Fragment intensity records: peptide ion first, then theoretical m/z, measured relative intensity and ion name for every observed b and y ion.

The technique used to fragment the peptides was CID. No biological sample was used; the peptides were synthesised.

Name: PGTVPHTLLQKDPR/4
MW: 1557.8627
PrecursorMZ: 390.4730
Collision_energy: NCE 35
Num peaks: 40
136.589 1 y2++
155.081 1 b2
175.119 1 y1
194.103 1 y3++
215.122 1 y5+++
252.817 1 y6+++
256.129 1 b3
258.150 1 y4++
272.172 43 y2
295.158 2 b6++
324.194 1 y8+++
345.682 1 b7++
355.198 1 b4
369.880 1 y9+++
378.722 2 y6++
402.224 1 b8++
402.231 1 y10+++
429.907 100 b12+++
435.254 1 y11+++
435.264 1 y7++
452.250 1 b5
458.766 1 b9++
462.258 2 b13+++
468.937 1 y12+++
485.788 1 y8++
487.944 1 y13+++
515.294 1 y4
522.795 2 b10++
554.317 1 y9++
586.843 1 b11++
602.844 1 y10++
643.352 1 y5
644.356 1 b12++
652.378 1 y11++
690.357 1 b7
692.883 1 b13++
702.902 1 y12++
803.441 1 b8
916.525 1 b9
1044.584 1 b10

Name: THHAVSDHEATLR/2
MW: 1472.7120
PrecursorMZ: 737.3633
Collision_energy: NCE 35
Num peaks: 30
239.114 6 b2
288.203 1 y2
363.698 1 y6++
376.173 7 b3
389.251 1 y3
443.202 1 b8++
447.210 5 b4
460.288 5 y4
514.262 1 y9++
543.242 1 b10++
546.278 7 b5
549.781 3 y10++
589.330 2 y5
593.765 1 b11++
618.310 100 y11++
633.310 1 b6
650.307 1 b12++
686.839 6 y12++
726.389 11 y6
748.337 5 b7
841.416 6 y7
885.396 1 b8
928.448 27 y8
1014.439 3 b9
1027.517 20 y9
1085.476 1 b10
1098.554 24 y10
1186.524 1 b11
1235.613 19 y11
1299.608 1 b12

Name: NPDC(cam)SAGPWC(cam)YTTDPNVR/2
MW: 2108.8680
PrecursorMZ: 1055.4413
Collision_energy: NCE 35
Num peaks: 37
327.130 1 b3
388.230 1 y3
485.283 100 y4
487.161 3 b4
563.253 1 y9++
574.193 3 b5
600.310 15 y5
645.230 9 b6
701.358 14 y6
702.251 12 b7
704.819 2 y11++
733.330 1 y12++
768.849 2 y13++
799.304 1 b8
802.405 28 y7
812.365 2 y14++
892.380 28 y15++
949.893 10 y16++
965.469 23 y8
985.383 7 b9
998.420 28 y17++
1125.499 24 y9
1145.414 8 b10
1308.477 12 b11
1311.579 3 y10
1408.631 54 y11
1409.525 24 b12
1465.653 77 y12
1510.573 9 b13
1536.690 20 y13
1623.722 17 y14
1625.599 63 b14
1722.652 1 b15
1783.753 9 y15
1836.695 1 b16
1898.780 2 y16
1935.764 6 b17